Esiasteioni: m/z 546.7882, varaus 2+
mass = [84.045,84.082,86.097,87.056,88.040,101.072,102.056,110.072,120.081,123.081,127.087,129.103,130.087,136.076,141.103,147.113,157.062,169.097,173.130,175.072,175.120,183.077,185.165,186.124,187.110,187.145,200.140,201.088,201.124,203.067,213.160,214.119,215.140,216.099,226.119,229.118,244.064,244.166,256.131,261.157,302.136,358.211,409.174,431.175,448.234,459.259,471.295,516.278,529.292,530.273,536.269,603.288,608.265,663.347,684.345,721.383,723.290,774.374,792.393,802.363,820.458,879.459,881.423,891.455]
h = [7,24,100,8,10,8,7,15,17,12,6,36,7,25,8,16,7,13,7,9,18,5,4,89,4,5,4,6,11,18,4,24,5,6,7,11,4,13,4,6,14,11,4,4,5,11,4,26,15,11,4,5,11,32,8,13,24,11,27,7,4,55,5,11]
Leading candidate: NVSASYINPK - 99%
Formula: C48H77N13O16 | Intensity explained: 47% | Bond coverage: 6 of 9 | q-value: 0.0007 | Organism: Saccharomyces cerevisiae | Order taken from the database: N1-V2, S3-A4, S5-Y6
Interpreted peaks: [(84.082, "imm. K-NH3"), (86.097, "imm. L/I"), (87.056, "a1+"), (129.103, "y1-H2O+"), (130.087, "y1-NH3+"), (136.076, "imm. Y"), (147.113, "y1+"), (186.124, "a2+"), (214.119, "b2+"), (244.166, "y2+"), (358.211, "y3+"), (409.174, "internal SASY"), (471.295, "y4+"), (721.383, "y6+"), (879.459, "y8+")]
Likely interfering peptide: SDVEFGPTNK, charge 2, m/z 547.26; its peaks: b2+ 203.067, y2+ 261.157, b3+ 302.136, b4+ 431.175, y4+ 459.259, y5+ 516.278, y6+ 663.347, y7+ 792.393, y8+ 891.455

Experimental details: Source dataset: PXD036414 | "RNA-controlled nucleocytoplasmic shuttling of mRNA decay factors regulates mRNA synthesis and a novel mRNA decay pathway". The sample originates from Saccharomyces cerevisiae. Recorded for this sample: treatment: anti-FLAG pull-down (bait Xrn1-FLAG); extract: SDS-PAGE in-gel tryptic digest. Digestion protease: trypsin. MS instrument: Q Exactive | fragmentation: HCD.